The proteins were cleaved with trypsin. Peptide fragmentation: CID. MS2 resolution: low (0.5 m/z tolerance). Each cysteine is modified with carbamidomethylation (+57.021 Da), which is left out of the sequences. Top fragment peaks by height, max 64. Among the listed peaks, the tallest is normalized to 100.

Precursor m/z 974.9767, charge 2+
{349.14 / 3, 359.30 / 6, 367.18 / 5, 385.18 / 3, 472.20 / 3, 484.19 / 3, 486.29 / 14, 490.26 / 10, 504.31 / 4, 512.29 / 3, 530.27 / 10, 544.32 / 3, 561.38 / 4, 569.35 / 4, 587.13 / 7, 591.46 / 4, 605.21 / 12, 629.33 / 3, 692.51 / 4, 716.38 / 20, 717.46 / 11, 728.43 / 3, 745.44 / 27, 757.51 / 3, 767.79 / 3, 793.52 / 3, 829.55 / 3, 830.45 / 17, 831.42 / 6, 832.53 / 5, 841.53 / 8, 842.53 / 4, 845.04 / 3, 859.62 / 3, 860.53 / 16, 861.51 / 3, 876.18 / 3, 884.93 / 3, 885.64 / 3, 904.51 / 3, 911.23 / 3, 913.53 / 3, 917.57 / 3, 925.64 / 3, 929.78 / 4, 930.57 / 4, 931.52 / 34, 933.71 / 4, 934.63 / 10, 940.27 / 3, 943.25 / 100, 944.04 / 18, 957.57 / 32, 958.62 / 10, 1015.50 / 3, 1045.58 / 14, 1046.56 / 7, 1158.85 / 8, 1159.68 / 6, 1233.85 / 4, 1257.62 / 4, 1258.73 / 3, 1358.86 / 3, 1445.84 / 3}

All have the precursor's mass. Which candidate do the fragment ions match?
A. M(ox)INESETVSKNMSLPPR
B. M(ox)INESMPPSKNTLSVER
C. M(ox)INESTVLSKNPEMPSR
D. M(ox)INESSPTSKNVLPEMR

C, i.e. M(ox)INESTVLSKNPEMPSR. b and y ions matched to peaks: 7 for A, 6 for B, 17 for C and 7 for D.

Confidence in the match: 99%
Identified fragments: {"y3": 359.30, "y4-H2O": 472.20, "b4-H2O": 486.29, "y4": 490.26, "b4": 504.31, "y6": 716.38, "y6+i": 717.46, "y7": 830.45, "y7+i": 831.42, "b8": 904.51, "y9": 1045.58, "y9+i": 1046.56, "y10": 1158.85, "y10+i": 1159.68, "y12": 1358.86, "y13": 1445.84}